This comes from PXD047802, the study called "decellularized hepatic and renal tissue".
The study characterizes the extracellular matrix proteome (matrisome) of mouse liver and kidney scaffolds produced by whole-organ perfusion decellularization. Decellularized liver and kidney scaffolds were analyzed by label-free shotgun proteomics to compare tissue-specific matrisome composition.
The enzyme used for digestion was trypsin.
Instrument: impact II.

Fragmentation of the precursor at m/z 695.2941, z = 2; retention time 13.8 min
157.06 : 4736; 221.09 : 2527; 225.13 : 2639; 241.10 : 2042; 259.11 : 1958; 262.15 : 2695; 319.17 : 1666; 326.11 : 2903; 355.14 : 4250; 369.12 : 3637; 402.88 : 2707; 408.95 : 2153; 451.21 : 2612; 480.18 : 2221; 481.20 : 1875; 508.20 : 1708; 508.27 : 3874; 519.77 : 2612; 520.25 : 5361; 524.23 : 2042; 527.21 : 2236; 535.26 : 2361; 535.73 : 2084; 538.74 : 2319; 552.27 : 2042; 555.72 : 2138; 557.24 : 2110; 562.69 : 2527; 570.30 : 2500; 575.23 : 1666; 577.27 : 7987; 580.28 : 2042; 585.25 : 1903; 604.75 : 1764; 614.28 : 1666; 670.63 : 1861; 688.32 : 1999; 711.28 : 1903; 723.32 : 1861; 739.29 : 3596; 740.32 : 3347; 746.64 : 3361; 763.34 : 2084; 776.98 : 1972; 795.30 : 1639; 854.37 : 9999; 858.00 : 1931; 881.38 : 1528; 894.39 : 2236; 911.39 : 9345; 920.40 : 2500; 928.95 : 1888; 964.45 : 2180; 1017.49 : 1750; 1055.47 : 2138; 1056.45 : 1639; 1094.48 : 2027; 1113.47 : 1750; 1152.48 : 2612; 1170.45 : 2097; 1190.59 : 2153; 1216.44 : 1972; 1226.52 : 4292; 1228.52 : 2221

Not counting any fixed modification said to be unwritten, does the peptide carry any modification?
None.

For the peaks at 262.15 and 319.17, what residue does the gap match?
Observed difference: 57.02. Matching residue: glycine (G). Residue mass: 57.02.

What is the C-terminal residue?
Arginine, R.

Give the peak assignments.
221.09 b2 | 262.15 y2 | 319.17 y3 | 520.25 y6 | 575.23 b8-H2O | 577.27 y7 | 585.25 y15^2 | 604.75 y16-H2O^2 | 740.32 y8 | 795.30 b10-H2O | 854.37 y10 | 911.39 y11 | 1152.48 y15-NH3 | 1226.52 y16

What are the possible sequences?
YGGGGSGGGYGGGSGSR (0.99)

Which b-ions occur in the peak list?
b2.

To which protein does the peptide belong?
Keratin, type I cytoskeletal 9 (KRT9, P35527, Homo sapiens), residues 497 to 513.